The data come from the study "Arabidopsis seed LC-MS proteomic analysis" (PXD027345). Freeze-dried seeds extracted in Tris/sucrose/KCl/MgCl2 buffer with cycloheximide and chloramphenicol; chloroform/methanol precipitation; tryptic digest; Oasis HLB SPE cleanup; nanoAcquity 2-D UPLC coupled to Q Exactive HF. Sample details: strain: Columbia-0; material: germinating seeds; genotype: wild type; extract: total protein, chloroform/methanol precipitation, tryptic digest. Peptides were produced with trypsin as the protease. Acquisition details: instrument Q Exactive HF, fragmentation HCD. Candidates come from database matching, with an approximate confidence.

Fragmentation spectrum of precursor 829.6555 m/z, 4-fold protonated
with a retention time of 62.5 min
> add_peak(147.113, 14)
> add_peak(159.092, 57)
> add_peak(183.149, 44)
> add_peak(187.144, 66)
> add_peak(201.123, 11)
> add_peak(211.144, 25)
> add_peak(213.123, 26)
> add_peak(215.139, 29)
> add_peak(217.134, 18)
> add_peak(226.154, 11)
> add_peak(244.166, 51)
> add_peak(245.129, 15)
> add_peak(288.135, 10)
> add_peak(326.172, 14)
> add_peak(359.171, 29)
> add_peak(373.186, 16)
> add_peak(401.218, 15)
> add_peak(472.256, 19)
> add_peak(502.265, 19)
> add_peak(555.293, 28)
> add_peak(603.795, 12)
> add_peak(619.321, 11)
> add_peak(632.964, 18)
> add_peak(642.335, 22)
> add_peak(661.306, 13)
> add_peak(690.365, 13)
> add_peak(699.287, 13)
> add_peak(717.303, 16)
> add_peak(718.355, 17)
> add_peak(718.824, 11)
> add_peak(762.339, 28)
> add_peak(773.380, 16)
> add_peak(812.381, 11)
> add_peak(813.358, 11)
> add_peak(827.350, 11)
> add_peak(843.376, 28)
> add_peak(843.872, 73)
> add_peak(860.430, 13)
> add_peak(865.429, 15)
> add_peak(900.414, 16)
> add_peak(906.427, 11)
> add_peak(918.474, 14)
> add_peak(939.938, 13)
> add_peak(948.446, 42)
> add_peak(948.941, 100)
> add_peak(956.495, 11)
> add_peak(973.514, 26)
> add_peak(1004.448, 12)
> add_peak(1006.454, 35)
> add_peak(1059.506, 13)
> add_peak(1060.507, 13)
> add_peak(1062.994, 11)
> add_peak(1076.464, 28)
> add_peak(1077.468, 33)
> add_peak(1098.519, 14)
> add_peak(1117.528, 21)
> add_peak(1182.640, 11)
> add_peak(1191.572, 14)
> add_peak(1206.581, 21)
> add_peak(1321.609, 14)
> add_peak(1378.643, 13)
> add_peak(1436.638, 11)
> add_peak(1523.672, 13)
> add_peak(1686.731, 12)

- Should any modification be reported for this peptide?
  Yes; deamidation on N17.

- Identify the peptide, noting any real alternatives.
  TLWTPFNLFAIDPIYSN[Deamidated]DFGHFHEAHPK
Match probability: 0.99
Alternatives: none in contention

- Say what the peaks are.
  147.11,y(1)
244.17,y(2)
718.36,y(6)
865.43,y(7)
1059.51,y(9)
1206.58,y(10)
603.80,y(10)²⁺
1321.61,y(11)
661.31,y(11)²⁺
1436.64,y(12)
718.82,y(12)²⁺
1523.67,y(13)
762.34,y(13)²⁺
1686.73,y(14)
843.87,y(14)²⁺
900.41,y(15)²⁺
948.94,y(16)²⁺
632.96,y(16)³⁺
1006.45,y(17)²⁺
1062.99,y(18)²⁺
1098.52,y(19)²⁺
906.43,y(23)³⁺
215.14,b(2)
401.22,b(3)
502.27,b(4)
860.43,b(7)
973.51,b(8)
226.15,y(2)-H2O
939.94,y(16)-H2O²⁺
956.50,b(8)-NH3
187.14,a(2)
183.15,internal PI-CO
211.14,internal PI
217.13,internal PF-CO
245.13,internal PF
288.14,internal WT
326.17,internal IDP
359.17,internal PFN
472.26,internal PFNL
619.32,internal PFNLF
690.37,internal PFNLFA
159.09,immonium W
1060.51,y(9)+i

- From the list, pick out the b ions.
  b2, b3, b4, b7 and b8.

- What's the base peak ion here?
  It is y(16)²⁺ at m/z 948.941: the last 16 residues (PIYSNDFGHFHEAHPK), charge 2+.

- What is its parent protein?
  Vicilin-like seed storage protein At3g22640 (PAP85, Q9LUJ7), residues 273 to 300; number of other genes with the same peptide: 2.